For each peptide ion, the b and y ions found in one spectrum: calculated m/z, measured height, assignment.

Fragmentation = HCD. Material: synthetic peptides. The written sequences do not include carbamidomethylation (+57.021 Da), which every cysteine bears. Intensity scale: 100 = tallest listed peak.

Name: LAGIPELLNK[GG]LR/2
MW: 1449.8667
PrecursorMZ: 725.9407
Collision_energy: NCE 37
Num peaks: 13
175.119 4 y1
185.128 16 b2
242.150 42 b3
288.203 2 y2
355.234 1 b4
530.341 2 y3
548.827 9 y8^2
644.384 8 y4
757.468 11 y5
870.552 15 y6
999.595 9 y7
1096.647 100 y8
1266.753 3 y10

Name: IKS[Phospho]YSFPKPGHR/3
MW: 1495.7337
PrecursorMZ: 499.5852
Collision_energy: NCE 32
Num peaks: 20
175.119 17 y1
205.096 2 b3^2
233.630 18 y4^2
242.186 7 b2
297.677 1 y5^2
312.178 1 y2
346.204 8 y6^2
369.199 7 y3
419.738 7 y7^2
463.254 6 y8^2
466.252 100 y4
544.785 8 y9^2
593.289 3 b10^2
594.347 7 y5
628.285 6 y10^2
691.400 30 y6
806.348 2 b6
838.468 4 y7
925.500 2 y8
1088.564 3 y9

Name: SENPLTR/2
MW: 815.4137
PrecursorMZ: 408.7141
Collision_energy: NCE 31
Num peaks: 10
175.119 12 y1
217.082 41 b2
243.655 20 y4^2
276.167 12 y2
300.677 3 y5^2
331.125 4 b3
389.251 10 y3
486.303 100 y4
600.346 77 y5
729.389 4 y6

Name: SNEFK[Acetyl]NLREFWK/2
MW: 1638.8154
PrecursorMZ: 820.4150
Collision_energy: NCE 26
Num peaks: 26
147.113 44 y1
202.082 20 b2
331.125 38 b3
333.192 64 y2
478.193 5 b4
480.261 22 y3
580.788 16 b9^2
581.822 11 y8^2
609.303 16 y4
648.299 16 b5
654.323 14 b10^2
655.356 48 y9^2
719.878 53 y10^2
747.362 18 b11^2
762.342 3 b6
765.404 28 y5
776.899 19 y11^2
875.426 5 b7
878.488 16 y6
992.531 42 y7
1031.527 14 b8
1160.569 33 b9
1162.637 33 y8
1307.638 100 b10
1309.705 25 y9
1493.717 44 b11

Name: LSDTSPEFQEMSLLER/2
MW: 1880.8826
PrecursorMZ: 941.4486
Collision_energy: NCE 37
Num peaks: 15
175.119 42 y1
201.123 20 b2
304.162 10 y2
316.150 9 b3
417.198 4 b4
417.246 8 y3
530.330 11 y4
617.362 16 y5
748.402 36 y6
877.445 30 y7
1005.503 34 y8
1152.572 47 y9
1281.614 18 y10
1378.667 100 y11
1465.699 16 y12

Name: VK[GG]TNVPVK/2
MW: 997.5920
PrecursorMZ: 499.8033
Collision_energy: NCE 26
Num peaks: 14
147.113 19 y1
246.181 5 y2
342.214 17 b2
343.234 56 y3
377.216 4 b6^2
442.302 4 y4
450.269 37 y7^2
556.345 8 y5
557.304 7 b4
656.373 32 b5
657.393 100 y6
753.425 3 b6
852.494 9 b7
899.531 15 y7